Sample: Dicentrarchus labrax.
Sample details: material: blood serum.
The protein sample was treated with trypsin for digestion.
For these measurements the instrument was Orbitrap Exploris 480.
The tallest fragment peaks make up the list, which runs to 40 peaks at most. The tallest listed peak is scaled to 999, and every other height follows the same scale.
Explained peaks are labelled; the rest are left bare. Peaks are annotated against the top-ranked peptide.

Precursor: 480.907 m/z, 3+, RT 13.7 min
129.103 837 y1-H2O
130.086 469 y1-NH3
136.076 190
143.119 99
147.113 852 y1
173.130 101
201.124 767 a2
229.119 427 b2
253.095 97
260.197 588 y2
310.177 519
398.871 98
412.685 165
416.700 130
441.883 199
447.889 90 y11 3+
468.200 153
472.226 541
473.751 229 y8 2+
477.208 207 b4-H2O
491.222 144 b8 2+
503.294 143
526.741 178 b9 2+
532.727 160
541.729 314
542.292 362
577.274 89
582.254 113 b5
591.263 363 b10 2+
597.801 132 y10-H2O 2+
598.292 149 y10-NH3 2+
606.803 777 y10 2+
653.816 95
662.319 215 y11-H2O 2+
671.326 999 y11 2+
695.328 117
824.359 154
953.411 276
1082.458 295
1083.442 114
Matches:
1) VEEHSRDQAEIK | confident
Modified residues: none
Monoisotopic mass: 1439.7005 Da
Matched intensity: 63%
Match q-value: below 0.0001
Source protein: B30.2/SPRY domain-containing protein (si:ch211-14a17.10, A0A8P4GA14)
Species: Dicentrarchus labrax
Order not fixed by the main ion series: E3-H4, R6-Q8